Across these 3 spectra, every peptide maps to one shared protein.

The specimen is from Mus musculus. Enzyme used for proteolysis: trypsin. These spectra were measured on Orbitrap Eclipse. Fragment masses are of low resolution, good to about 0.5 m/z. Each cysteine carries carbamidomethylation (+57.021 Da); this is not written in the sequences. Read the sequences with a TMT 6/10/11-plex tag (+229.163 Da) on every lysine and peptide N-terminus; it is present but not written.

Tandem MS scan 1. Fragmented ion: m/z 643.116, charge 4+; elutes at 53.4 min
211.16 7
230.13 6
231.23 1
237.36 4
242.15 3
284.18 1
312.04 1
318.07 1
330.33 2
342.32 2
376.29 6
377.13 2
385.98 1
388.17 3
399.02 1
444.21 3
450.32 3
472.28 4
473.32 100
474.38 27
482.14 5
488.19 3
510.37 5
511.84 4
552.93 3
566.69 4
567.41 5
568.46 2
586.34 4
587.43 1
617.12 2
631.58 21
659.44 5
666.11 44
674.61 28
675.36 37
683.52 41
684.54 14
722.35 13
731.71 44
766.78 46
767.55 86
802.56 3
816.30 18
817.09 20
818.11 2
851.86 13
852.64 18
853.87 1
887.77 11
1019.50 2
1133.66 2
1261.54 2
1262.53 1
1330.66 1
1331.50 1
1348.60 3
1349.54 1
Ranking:
  RGTDECAIESIAVAAIPIPK (99%)
Fragment annotation:
m/z 473.32: y2
m/z 766.78: b12²⁺
m/z 731.71: b11²⁺
m/z 666.11: b10-H2O²⁺
m/z 683.52: y4
m/z 674.61: b10²⁺
m/z 474.38: y2+i
m/z 631.58: b9²⁺
m/z 816.30: b13²⁺
m/z 684.54: y4+i
m/z 851.86: b14²⁺
m/z 722.35: b11-H2O²⁺
m/z 887.77: b15²⁺
m/z 376.29: y1
m/z 659.44: b4
m/z 586.34: y3
m/z 237.36: y2²⁺
m/z 802.56: y14-H2O²⁺
m/z 1348.60: b10
m/z 1019.50: b7
m/z 377.13: y1+i
m/z 587.43: y3+i
m/z 1349.54: b10+i

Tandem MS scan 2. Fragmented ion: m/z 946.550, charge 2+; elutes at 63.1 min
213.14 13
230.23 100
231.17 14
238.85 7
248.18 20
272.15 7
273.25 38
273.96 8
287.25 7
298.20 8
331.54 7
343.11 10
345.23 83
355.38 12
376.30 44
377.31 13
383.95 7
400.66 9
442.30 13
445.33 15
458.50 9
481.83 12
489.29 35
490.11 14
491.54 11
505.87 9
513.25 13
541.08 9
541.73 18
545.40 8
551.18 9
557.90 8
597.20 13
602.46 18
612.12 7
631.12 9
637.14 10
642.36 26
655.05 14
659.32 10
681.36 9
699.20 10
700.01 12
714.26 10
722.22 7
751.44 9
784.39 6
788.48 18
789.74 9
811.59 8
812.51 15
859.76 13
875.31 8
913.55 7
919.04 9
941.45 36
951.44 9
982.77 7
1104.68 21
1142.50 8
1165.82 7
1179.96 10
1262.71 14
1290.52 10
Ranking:
  DPVTGIEYWIIK (99%)
Fragment annotation:
m/z 345.23: b1
m/z 376.30: y1
m/z 941.45: b7
m/z 489.29: y2
m/z 642.36: b4
m/z 1104.68: b8
m/z 788.48: y4
m/z 602.46: y3
m/z 812.51: b6
m/z 1262.71: a9
m/z 490.11: y2+i
m/z 513.25: a3
m/z 442.30: b2
m/z 377.31: y1+i
m/z 541.08: y6²⁺
m/z 681.36: b5-H2O
m/z 913.55: a7

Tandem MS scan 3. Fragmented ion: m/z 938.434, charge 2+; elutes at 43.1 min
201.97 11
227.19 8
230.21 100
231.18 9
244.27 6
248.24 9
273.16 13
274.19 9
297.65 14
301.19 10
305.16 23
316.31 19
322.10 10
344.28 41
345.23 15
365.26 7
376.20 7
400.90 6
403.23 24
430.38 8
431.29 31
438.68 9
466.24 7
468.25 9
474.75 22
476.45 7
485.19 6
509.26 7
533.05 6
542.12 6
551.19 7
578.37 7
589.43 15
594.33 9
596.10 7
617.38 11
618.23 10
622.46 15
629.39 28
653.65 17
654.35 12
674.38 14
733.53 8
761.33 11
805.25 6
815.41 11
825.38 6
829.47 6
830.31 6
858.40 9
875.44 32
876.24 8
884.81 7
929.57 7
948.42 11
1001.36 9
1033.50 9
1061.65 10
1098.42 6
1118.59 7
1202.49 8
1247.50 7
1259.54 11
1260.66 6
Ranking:
  NSWGSNWGESGYFR (99%)
Fragment annotation:
m/z 344.28: b1
m/z 875.44: b6
m/z 431.29: b2
m/z 629.39: y5
m/z 403.23: a2
m/z 305.16: y2-NH3
m/z 316.31: a1
m/z 589.43: a3
m/z 674.38: b4
m/z 1259.54: y11
m/z 761.33: b5
m/z 815.41: y7
m/z 617.38: b3
m/z 322.10: y2
m/z 1061.65: b7
m/z 1033.50: a7
m/z 468.25: y3-NH3
m/z 858.40: b6-NH3
m/z 1001.36: y8
m/z 1202.49: y10
m/z 929.57: p-H2O²⁺
m/z 1247.50: b9
m/z 1118.59: b8
m/z 485.19: y3
m/z 1098.42: y9-NH3
m/z 1260.66: y11+i

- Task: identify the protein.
  Dipeptidyl peptidase 1 (Ctsc, P97821).

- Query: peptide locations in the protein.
  DPVTGIEYWIIK (414-425), NSWGSNWGESGYFR (426-439), RGTDECAIESIAVAAIPIPK (442-461).

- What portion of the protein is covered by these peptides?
  Coverage 10% (46/462 residues).